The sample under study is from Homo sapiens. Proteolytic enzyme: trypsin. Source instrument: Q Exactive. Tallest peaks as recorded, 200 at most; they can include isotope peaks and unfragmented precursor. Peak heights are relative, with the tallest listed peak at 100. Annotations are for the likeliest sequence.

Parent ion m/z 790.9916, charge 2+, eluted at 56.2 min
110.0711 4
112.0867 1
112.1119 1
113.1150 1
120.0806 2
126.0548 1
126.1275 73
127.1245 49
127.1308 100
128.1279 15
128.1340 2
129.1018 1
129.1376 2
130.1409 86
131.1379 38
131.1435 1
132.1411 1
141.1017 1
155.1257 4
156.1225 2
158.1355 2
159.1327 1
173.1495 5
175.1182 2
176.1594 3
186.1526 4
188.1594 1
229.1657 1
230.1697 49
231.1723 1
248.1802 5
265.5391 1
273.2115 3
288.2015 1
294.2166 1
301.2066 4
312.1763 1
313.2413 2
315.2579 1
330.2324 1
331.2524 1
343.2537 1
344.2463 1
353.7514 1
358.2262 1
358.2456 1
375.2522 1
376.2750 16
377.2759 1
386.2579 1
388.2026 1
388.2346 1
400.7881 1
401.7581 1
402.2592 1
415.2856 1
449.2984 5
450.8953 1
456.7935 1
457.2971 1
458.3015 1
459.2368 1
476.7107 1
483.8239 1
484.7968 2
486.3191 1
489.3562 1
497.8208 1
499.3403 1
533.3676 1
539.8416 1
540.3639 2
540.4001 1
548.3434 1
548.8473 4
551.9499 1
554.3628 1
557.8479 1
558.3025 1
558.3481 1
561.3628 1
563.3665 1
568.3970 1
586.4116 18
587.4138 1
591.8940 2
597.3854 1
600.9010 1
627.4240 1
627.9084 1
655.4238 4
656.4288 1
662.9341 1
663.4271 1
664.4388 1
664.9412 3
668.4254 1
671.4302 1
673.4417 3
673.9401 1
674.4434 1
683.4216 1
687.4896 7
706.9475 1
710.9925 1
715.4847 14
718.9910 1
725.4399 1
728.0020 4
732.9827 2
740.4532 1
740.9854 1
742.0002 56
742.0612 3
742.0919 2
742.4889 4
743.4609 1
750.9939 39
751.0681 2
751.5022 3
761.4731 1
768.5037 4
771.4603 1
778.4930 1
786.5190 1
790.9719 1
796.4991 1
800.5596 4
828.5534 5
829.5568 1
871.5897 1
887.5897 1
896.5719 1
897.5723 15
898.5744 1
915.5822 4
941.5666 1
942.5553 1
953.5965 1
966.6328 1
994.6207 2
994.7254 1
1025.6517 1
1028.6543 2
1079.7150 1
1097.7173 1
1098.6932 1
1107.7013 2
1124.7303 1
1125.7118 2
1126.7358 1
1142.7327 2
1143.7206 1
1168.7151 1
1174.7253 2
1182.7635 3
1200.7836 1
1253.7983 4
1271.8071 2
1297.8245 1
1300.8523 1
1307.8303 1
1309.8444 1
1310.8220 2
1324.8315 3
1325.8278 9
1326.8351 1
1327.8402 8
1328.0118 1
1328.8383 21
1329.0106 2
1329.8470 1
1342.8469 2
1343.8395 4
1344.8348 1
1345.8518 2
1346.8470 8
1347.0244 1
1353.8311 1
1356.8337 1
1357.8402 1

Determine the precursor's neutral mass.
Applying (m/z − 1.00728) × 2 yields 1579.969 Da.

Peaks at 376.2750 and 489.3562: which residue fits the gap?
With a residue mass of 113.0841, leucine or isoleucine (L/I) matches the gap of 113.0812.

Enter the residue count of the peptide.
8 residues.

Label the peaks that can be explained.
reporter ion 126.13, reporter ion 127.12, reporter ion 127.13, reporter ion 128.13, reporter ion 128.13, reporter ion 129.14, reporter ion 130.14, reporter ion 131.14, reporter ion 131.14, reporter ion 13C 132.14, whole tag 230.17, whole tag 13C 231.17, a1 273.21, b1 301.21, a2 330.23, b2 358.23, y1 376.28, y1 13C 377.28, b5-H3PO4++ 449.30, y2 489.36, b6-H3PO4++ 497.82, b7-H3PO4++ 554.36, y3-H2O 568.40, y3 586.41, y3 13C 587.41, a3 687.49, b3 715.48, parent-H3PO4++ 742.00

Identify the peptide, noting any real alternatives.
(+229.16)-AGK(+229.16)LS(+79.97)PLK(+229.16), secure

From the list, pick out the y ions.
y1, y2 and y3.